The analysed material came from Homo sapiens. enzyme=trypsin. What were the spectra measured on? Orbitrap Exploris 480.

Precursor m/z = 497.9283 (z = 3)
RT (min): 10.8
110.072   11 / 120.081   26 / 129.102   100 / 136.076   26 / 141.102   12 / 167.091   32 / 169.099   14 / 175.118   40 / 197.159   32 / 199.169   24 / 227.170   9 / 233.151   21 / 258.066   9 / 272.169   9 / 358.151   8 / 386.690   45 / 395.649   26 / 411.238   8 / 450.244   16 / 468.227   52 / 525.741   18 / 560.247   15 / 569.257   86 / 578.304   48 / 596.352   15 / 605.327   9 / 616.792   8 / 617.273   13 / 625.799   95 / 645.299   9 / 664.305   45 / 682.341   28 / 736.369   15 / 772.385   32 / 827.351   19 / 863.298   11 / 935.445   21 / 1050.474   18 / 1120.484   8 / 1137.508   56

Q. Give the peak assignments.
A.
| m/z | ion |
|---|---|
| 175.118 | y1 |
| 450.244 | y3 |
| 578.304 | y4 |
| 772.385 | y5 |
| 935.445 | y6 |
| 468.227 | y6^2+ |
| 1050.474 | y7 |
| 525.741 | y7^2+ |
| 1137.508 | y8 |
| 569.257 | y8^2+ |
| 625.799 | y9^2+ |
| 682.341 | y10^2+ |
| 1120.484 | y8-NH3 |
| 560.247 | y8-H2O^2+ |
| 616.792 | y9-H2O^2+ |
| 358.151 | int. YH[Carbamidomethyl] |
| 110.072 | imm(H) |
| 120.081 | imm(F) |
| 136.076 | imm(Y) |

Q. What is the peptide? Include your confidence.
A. KIISDYH[Carbamidomethyl]QQFR [very likely, 90%]

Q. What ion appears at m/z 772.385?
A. That's y5 at m/z 772.385, in other words the last 5 residues (HQQFR), charge 1+.

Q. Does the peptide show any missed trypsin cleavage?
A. 1: after K1.